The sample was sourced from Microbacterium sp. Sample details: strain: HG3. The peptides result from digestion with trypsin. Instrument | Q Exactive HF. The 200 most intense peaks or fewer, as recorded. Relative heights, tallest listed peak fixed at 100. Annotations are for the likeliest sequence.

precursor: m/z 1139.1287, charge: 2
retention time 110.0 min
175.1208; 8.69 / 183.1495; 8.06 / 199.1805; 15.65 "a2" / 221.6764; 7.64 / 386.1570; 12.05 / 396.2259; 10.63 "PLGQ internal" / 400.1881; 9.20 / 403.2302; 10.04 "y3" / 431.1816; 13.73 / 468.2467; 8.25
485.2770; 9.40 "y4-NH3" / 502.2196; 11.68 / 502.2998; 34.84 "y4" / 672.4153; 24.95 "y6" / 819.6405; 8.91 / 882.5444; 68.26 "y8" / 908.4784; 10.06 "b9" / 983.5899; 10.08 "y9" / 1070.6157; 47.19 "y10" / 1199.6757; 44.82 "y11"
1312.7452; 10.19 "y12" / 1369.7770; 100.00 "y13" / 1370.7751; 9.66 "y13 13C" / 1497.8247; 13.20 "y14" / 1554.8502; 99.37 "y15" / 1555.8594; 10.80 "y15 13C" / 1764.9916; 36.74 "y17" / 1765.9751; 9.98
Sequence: ILGDNPLGQGLESTPLGIVREV (almost certain, 99%)
PTMs: none
Elemental formula: C100H169N27O33
Precursor mass error: +2.3 ppm
Backbone bonds with an ion: 12 of 21
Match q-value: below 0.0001
Residues the ladder does not order: I1-N5, P6-L7, P15-L16, G17-I18, R20-V22